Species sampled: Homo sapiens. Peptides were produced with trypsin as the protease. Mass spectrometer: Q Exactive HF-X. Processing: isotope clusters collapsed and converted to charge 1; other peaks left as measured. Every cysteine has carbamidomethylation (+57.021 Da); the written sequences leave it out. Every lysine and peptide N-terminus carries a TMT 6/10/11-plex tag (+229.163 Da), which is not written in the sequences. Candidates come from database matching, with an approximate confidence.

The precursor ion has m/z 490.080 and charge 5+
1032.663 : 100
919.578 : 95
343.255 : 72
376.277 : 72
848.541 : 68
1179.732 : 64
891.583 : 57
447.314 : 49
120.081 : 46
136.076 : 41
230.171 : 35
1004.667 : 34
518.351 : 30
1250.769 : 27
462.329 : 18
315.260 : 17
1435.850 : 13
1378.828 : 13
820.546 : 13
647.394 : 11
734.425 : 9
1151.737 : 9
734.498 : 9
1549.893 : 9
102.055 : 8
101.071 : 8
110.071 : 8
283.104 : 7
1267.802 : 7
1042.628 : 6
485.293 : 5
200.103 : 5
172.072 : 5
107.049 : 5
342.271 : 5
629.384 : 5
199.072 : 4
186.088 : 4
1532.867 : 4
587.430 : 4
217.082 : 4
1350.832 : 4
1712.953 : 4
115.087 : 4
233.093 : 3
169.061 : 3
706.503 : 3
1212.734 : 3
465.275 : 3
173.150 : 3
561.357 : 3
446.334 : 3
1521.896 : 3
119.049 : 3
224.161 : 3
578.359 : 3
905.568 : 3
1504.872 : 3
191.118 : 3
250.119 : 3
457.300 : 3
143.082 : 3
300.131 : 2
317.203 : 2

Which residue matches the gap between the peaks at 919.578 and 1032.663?
The separation is 113.085, consistent with leucine or isoleucine (L/I) at residue mass 113.084.

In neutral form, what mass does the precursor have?
Applying (m/z − 1.00728) × 5 yields 2445.364 Da.

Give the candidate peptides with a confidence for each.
{"KFNALFAQGNYSEAAK": "confident, 99%"}

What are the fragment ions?
101.071 imm(Q); 102.055 imm(E); 115.087 internal AA-CO; 120.081 imm(F); 136.076 imm(Y); 143.082 internal AA; 172.072 internal GN; 186.088 internal NA; 199.072 internal SE-H2O; 200.103 internal AQ; 217.082 internal SE; 224.161 y2++; 230.171 intact tag; 300.131 internal QGN; 376.277 y1; 447.314 y2; 518.351 y3; 587.430 b1; 629.384 y4-H2O; 647.394 y4; 706.503 a2; 734.425 y5; 734.498 b2; 820.546 a3; 848.541 b3; 891.583 a4; 919.578 b4; 1004.667 a5; 1032.663 b5; 1151.737 a6; 1179.732 b6; 1250.769 b7; 1350.832 a8; 1378.828 b8; 1435.850 b9; 1521.896 a10; 1532.867 b10-NH3; 1549.893 b10; 1712.953 b11

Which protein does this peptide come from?
Clathrin heavy chain 1 (CLTC, Q00610), residues 367 to 382.

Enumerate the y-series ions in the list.
y1, y2, y3, y4 and y5.

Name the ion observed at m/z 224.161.
The m/z 224.161 peak is y2++, meaning the last 2 residues (AK), charge 2+.